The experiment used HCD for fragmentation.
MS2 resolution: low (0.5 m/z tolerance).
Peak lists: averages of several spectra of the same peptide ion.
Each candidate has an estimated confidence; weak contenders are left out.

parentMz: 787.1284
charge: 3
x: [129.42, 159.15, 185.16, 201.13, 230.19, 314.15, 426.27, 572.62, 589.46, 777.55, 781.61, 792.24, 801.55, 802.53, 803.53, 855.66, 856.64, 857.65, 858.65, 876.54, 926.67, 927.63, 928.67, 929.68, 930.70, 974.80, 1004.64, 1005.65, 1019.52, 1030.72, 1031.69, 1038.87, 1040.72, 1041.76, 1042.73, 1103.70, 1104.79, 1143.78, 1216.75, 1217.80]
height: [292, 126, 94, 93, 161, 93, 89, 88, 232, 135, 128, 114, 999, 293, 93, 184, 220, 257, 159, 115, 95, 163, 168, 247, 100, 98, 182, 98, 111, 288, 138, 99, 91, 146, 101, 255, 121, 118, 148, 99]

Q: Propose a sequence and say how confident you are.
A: GLIQDHIVGAVLLTKPDTLLSR
ID confidence: 0.99
Not ruled out: -

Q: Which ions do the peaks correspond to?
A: 572.62 (y10^2) | 589.46 (y5) | 777.55 (b7) | 781.61 (p-H2O^3) | 792.24 (y15^2) | 801.55 (y7) | 802.53 (y7+i) | 876.54 (b8) | 927.63 (b18-H2O^2) | 929.68 (y8) | 930.70 (y8+i) | 974.80 (y18^2) | 1004.64 (b10) | 1005.65 (b10+i) | 1030.72 (y9) | 1031.69 (y9+i) | 1038.87 (y19^2) | 1040.72 (b20-H2O^2) | 1103.70 (b11) | 1104.79 (b11+i) | 1143.78 (y10) | 1216.75 (b12) | 1217.80 (b12+i)

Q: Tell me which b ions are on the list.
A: b7, b8, b10, b11 and b12.